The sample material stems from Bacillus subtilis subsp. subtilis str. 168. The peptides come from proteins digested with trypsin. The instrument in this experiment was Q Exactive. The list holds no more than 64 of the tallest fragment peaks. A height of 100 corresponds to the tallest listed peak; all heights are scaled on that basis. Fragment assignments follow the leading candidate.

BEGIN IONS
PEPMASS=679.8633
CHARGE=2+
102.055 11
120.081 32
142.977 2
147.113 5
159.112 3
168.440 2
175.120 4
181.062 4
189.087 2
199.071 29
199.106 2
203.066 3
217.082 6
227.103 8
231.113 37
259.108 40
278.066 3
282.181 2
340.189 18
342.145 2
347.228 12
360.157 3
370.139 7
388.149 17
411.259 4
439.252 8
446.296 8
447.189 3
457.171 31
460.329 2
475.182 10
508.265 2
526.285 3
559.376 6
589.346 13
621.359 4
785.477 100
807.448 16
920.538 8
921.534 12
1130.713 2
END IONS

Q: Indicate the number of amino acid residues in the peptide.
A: It contains 12 residues.

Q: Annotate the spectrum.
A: 102.055: E immonium, 120.081: F immonium, 147.113: y1, 189.087: ES-CO internal, 199.071: ES-H2O internal, 199.106: PE-CO internal, 217.082: ES internal, 227.103: PE internal, 231.113: a2, 259.108: b2, 347.228: y3, 360.157: a3, 370.139: b3-H2O, 388.149: b3, 439.252: VPEL internal, 446.296: y4, 447.189: a4, 457.171: b4-H2O, 475.182: b4, 526.285: PELVS internal, 559.376: y5, 785.477: y7

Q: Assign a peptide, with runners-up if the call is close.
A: [Gln->pyro-Glu]-QFESVPELVSLK
Probability: 0.99

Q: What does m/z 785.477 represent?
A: The ion y7 gives the peak at m/z 785.477; it corresponds to the last 7 residues (PELVSLK), charge 1+.

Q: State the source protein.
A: Surfactin synthase subunit 1 (srfAA, P27206), residues 202 to 213.